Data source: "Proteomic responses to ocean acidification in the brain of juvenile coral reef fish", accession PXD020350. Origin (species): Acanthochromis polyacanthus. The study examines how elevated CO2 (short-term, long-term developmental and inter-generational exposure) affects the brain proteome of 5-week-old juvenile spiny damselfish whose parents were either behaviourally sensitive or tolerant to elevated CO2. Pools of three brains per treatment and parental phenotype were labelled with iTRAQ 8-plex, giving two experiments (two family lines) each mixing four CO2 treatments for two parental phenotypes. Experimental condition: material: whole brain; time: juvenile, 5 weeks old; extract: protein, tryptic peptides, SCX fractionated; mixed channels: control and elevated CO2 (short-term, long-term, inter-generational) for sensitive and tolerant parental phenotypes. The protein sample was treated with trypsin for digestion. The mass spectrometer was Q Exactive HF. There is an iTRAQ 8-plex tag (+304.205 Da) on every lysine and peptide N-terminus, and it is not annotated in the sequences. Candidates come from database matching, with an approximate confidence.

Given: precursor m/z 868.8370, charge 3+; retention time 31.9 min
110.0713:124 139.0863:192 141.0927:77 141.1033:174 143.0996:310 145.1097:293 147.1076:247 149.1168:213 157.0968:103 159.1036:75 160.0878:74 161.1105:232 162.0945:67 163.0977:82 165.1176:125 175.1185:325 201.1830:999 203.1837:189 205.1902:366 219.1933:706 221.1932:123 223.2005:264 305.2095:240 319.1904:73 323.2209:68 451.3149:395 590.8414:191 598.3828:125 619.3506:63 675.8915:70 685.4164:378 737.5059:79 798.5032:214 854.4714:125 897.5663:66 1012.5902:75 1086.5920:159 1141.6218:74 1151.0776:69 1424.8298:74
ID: KAQEN[Deamidated]GLLEDVISFK
Certainty: 90%
Formula: C96[13C]21H194N27[15N]3O35
Calculated mass: 2603.4938 Da
Error: -1.8 ppm
Precursor neutral mass: 2603.489 Da
Order taken from the database: A2-N5
Interpreted peaks: {"305.21": "intact tag", "451.31": "y1", "590.84": "b5^2+", "598.38": "y2", "619.35": "b6^2+", "675.89": "b7^2+", "685.42": "y3", "737.51": "b1", "798.50": "y4", "854.47": "b10^2+", "897.57": "y5", "1012.59": "y6", "1141.62": "y7", "1424.83": "y10"}